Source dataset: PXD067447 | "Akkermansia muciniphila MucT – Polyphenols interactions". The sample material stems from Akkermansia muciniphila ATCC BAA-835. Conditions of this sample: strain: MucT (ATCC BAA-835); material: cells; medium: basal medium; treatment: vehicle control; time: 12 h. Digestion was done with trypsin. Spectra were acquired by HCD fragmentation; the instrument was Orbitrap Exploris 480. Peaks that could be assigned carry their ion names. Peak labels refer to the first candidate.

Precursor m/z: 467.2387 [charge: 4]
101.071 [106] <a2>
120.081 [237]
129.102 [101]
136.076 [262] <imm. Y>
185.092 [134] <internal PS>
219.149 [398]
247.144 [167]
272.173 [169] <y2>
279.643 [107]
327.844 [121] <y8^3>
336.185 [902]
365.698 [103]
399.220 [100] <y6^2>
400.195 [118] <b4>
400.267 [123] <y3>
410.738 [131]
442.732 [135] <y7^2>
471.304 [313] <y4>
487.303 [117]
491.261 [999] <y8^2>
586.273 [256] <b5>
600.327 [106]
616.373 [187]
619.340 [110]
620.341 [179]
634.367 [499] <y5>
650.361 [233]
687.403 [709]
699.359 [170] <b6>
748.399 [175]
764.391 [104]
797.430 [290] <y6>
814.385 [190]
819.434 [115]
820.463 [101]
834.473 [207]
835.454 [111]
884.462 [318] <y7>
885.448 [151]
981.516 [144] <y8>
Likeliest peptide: AGDRWIADPSYYAKPR
Assignment confidence: very high
PTMs: none; Formula: C85H124N24O24; Monoisotopic mass: 1864.9220 Da; Mass error: +2.0 ppm; Matched intensity: 46%; Species: Akkermansia muciniphila; Residues the ladder does not order: A1-R4, A7-D8, P15-R16